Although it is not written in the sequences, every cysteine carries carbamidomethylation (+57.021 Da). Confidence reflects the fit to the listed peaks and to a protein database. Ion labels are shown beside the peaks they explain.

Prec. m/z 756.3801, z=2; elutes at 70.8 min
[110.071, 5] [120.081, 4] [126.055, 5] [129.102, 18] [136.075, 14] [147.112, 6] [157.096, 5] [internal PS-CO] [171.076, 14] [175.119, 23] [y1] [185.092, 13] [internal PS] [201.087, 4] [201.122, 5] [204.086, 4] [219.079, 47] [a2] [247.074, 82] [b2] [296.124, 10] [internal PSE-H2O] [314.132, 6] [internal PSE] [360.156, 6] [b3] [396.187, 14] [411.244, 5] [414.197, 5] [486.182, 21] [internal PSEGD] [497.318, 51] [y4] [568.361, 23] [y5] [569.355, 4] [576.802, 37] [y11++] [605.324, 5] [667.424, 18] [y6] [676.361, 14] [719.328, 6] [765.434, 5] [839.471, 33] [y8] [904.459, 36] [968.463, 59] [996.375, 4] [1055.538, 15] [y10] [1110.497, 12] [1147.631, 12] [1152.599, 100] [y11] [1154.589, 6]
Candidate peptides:
#1 DMLPSEGDVAPPKR [firm, 99%]
Modified residues: none
Monoisotopic mass: 1510.7450 Da
Explained intensity: 65%
Protein match: Capping protein inhibiting regulator of actin like (Cracdl, E9Q3M9)
Taxon: Mus musculus
Observed mass: 1510.746 Da
Stretches of unproven order: D1-M2, S5-E6, G7-D8, P11-K13

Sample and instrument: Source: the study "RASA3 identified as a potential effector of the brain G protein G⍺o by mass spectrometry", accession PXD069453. Species of origin: Mus musculus. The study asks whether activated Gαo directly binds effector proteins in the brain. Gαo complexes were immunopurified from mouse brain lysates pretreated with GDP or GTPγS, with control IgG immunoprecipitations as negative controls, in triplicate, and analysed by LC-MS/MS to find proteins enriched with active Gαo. Experimental condition: material: whole brain lysate immunoprecipitate; treatment: anti-Gαo IP, GTPγS; dose: 100 µM nucleotide; extract: gel plug in-gel tryptic digest. Digestion protease: trypsin. Instrument: Q Exactive Plus, HCD.